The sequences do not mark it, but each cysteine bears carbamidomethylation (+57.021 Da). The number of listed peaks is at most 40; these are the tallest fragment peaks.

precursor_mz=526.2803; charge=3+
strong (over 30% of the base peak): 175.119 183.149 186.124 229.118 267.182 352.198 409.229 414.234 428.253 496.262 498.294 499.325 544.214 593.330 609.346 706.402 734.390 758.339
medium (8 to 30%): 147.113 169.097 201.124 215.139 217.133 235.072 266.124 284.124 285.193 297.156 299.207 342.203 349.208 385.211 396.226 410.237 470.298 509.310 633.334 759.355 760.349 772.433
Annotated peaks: y(1) +R (175.119), y(3) +PH (409.229), y(4) +S (496.262), y(5) +I (609.346), y(6) +P (706.402), y(7) 2+ +L (410.237), b(2) +TL (215.139), b(3) +H (352.198), b(6) +QYD (758.339), b(11) 2+ (633.334), int. HQYD (544.214)
Rank 1: TLHQYDLPISPHR
Estimated confidence: 99%
Modified residues: none
Monoisotopic mass: 1575.8158 Da
Error: +2.1 ppm
Share of listed intensity explained: 39%
Backbone bonds with an ion: 9 of 12
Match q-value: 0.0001
Protein match: Bifunctional dethiobiotin synthetase/7,8-diamino-pelargonic acid aminotransferase, mitochondrial (MMYC01_204717, A0A175W7V9)
Precursor neutral mass: 1575.819 Da
Stretches of unproven order: T1-L2, Q4-D6

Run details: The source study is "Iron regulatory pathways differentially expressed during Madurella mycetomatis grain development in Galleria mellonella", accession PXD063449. Organism of origin: Madurella mycetomatis. Cleaved with trypsin. Fragment spectra were generated by HCD and measured on Q Exactive.